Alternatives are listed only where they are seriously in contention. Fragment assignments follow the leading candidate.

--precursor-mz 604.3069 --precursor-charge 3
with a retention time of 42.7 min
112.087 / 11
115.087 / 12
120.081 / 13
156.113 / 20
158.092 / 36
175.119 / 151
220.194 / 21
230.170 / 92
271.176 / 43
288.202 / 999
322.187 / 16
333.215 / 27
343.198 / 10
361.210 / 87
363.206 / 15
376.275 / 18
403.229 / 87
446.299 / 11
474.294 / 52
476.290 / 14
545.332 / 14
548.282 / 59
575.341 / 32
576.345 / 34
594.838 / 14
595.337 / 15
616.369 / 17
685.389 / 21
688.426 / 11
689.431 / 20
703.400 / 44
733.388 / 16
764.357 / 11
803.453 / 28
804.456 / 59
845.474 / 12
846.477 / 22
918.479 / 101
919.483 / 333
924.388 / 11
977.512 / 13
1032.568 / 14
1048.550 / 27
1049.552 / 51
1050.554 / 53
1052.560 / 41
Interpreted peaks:
  175.119 y1
  322.187 y2
  548.282 y4
  764.357 y6
  924.388 y7
  361.210 b1
  474.294 b2
  545.332 b3
  616.369 b4
  703.400 b5
  158.092 y1-NH3
  685.389 b5-H2O
  333.215 a1
  446.299 a2
  343.198 internal LAAS
  112.087 immonium R-NH3
  120.081 immonium F
  230.170 intact tag
Best hit: [TMT6plex]-MLAASIAC[Carbamidomethyl]TDPEFR, 99%
PTMs: a TMT 6/10/11-plex tag on the N-terminus and carbamidomethylation on C8
Monoisotopic mass: 1809.8956 Da
Mass error: +1.8 ppm
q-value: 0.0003
Species: Oceanidesulfovibrio marinus
Neutral mass: 1809.899 Da

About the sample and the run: The sample comes from Oceanidesulfovibrio marinus. The sample: run type: fraction series; strain: CS1; material: cells. Peptides were generated by digestion with trypsin. Recorded with HCD fragmentation (instrument: Q Exactive Plus).